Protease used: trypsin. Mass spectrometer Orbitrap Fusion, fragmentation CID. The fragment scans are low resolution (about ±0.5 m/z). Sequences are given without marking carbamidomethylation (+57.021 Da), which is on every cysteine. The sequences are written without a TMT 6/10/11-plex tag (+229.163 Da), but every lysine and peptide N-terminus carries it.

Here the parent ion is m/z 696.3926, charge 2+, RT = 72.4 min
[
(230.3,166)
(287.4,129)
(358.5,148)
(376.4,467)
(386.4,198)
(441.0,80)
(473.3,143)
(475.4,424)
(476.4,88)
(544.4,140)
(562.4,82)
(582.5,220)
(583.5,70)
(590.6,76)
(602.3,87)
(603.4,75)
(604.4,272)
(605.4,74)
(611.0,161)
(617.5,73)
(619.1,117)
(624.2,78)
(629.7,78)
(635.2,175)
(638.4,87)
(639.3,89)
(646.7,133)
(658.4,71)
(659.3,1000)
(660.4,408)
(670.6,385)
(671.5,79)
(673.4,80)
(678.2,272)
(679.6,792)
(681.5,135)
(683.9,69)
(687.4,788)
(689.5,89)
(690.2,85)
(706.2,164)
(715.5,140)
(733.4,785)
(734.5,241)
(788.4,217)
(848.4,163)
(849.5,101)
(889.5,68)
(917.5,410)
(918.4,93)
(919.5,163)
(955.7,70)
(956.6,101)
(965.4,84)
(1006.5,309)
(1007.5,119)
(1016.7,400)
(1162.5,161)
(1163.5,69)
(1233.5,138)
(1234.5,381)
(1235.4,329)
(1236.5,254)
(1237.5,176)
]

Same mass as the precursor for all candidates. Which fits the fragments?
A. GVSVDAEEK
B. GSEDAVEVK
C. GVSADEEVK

Choose C, GVSADEEVK.

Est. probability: 99%
Explained peaks: 376.4 y1, 475.4 y2, 604.4 y3, 733.4 y4, 848.4 y5, 919.5 y6, 1006.5 y7, 287.4 b1, 386.4 b2, 473.3 b3, 544.4 b4, 659.3 b5, 788.4 b6, 917.5 b7, 1016.7 b8, 889.5 a7, 687.4 parent-H2O^2, 476.4 y2 13C, 605.4 y3 13C, 660.4 b5 13C, 734.5 y4 13C, 849.5 y5 13C, 918.4 b7 13C, 1007.5 y7 13C